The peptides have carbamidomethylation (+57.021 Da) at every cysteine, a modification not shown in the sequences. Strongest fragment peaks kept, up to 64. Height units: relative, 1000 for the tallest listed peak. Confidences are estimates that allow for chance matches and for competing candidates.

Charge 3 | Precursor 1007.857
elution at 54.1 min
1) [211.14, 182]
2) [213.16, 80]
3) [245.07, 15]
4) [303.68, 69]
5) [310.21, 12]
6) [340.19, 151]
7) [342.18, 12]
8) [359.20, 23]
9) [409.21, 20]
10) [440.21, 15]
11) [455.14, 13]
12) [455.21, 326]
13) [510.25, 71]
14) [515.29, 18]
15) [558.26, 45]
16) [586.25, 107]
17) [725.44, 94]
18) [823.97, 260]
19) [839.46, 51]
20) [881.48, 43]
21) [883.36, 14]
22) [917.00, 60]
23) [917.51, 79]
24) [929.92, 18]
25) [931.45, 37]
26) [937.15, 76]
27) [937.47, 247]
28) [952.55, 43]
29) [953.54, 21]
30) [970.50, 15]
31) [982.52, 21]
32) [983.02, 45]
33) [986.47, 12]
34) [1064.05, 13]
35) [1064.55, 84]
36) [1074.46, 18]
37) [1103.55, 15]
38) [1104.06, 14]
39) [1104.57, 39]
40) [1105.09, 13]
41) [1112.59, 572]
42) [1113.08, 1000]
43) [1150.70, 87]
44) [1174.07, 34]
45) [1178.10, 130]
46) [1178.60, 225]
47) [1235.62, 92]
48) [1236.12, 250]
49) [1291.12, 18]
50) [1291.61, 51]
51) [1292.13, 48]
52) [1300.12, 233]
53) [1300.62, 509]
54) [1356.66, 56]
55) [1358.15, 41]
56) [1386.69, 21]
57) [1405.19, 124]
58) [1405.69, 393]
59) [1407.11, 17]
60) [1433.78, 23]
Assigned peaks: 359.20 [y3+ +PSR], 515.29 [y5+ +GV], 725.44 [y7+ +PL], 839.46 [y8+ +N], 952.55 [y9+ +L], 1150.70 [y11+ +VV], 1433.78 [y14+ +PAD], 823.97 [y16++ +GR], 881.48 [y17++ +D], 917.00 [y18++ +A], 982.52 [y19++ +M], 1064.05 [y20++ +Y], 1112.59 [y21++ +P], 1178.10 [y22++ +M], 1235.62 [y23++ +D], 1300.12 [y24++ +E], 1356.66 [y25++ +I], 1405.19 [y26++ +P], 213.16 [b2+ +IV], 310.21 [b3+ +P], 342.18 [y3-NH3+], 1103.55 [y21-H2O++], 1104.06 [y21-NH3++], 1291.12 [y24-H2O++], 1291.61 [y24-NH3++], 340.19 [int(PIE)], 455.21 [int(PIED)], 586.25 [int(PIEDM)], 983.02 [y19++ isotope], 1113.08 [y21++ isotope], 1178.60 [y22++ isotope], 1236.12 [y23++ isotope], 1300.62 [y24++ isotope], 1405.69 [y26++ isotope]
ID: IVPIEDMPYMADGRPADVVLNPLGVPSR
Conf.: 99%
Matched intensity: 80% | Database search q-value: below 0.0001 | Measured neutral mass: 3020.549 Da | Stretches of unproven order: I1-V2, G13-R14, P15-D17, P22-L23, G24-V25, P26-R28

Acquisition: The sample material stems from Burkholderia sp. H5.7(2011). Conditions of this sample: strain: SRS-46; genome: SAMN08567954; material: cells; treatment: untreated (no uranium); dose: 0 µM uranium; time: 1 day; medium: 4 M medium with 0.04% yeast extract. Digestion enzyme: trypsin. Instrument: Q Exactive.